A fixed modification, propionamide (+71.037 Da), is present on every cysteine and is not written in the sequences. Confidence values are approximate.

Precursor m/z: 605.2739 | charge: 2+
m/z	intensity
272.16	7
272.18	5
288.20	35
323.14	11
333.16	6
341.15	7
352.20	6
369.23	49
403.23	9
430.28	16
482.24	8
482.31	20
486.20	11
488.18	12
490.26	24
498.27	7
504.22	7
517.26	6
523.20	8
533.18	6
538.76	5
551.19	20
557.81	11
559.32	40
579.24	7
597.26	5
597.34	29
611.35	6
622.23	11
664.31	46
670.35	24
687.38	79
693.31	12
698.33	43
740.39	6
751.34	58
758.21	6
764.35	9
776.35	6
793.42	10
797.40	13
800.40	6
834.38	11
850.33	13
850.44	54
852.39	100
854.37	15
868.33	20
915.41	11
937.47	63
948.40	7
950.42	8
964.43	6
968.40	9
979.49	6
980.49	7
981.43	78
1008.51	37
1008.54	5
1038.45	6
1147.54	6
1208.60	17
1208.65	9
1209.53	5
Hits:
  DLETSCSDIR, probability 0.99
Theoretical neutral mass: 1208.5343 Da | Precursor mass error: -0.9 ppm | Matched intensity: 30% | Cleavages seen: 7 of 9 | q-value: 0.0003 | Precursor neutral mass: 1208.533 Da | Order not fixed by the main ion series: D1-L2, I9-R10
Fragment assignments:
852.39  y7
981.43  y8
751.34  y6
664.31  y5
288.20  y2
490.26  y4
834.38  y7-H2O
403.23  y3
538.76  y9-H2O²⁺

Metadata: The material is from Homo sapiens. Conditions of this sample: material: cerebral cortex; clinical group: Alzheimer disease; extract: sarkosyl-insoluble fraction. Protease used: trypsin. Instrument = timsTOF Pro.